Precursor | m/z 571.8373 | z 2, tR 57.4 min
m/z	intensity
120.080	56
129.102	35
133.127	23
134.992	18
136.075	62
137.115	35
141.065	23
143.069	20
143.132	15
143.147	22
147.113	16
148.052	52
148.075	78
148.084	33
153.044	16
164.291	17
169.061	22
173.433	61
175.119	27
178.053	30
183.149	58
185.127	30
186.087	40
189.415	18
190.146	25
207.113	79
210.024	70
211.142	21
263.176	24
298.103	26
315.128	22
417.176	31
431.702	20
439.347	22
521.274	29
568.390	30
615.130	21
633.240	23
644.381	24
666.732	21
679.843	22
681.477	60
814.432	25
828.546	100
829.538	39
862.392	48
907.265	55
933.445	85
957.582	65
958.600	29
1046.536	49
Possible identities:
1. ANEFLEVGK[Label:2H(4)]K[Label:2H(4)]: 99%
Elemental formula: C51H75[2H]8N13O16 | Theoretical neutral mass: 1141.6583 Da | Precursor error: +1.5 ppm | Explained intensity: 25% | Cleavages seen: 5 of 9 | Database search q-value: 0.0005 | Neutral mass: 1141.660 Da | Order not fixed by the main ion series: A1-N2, V7-K10
Peak annotations: 828.546 y7+, 957.582 y8+, 681.477 y6+, 120.080 imm F, 186.087 b2+, 568.390 y5+, 298.103 b3-NH3+, 133.127 y1-H2O+, 439.347 y4+, 169.061 b2-NH3+, 315.128 b3+

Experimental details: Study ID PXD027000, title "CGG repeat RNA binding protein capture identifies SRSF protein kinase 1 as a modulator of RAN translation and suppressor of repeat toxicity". Sample origin: Homo sapiens. The sample: strain: HEK293T; material: cells; extract: FLAG pull-down of PP7-tagged RNA. Digestion: trypsin. These are HCD spectra acquired on Orbitrap Fusion.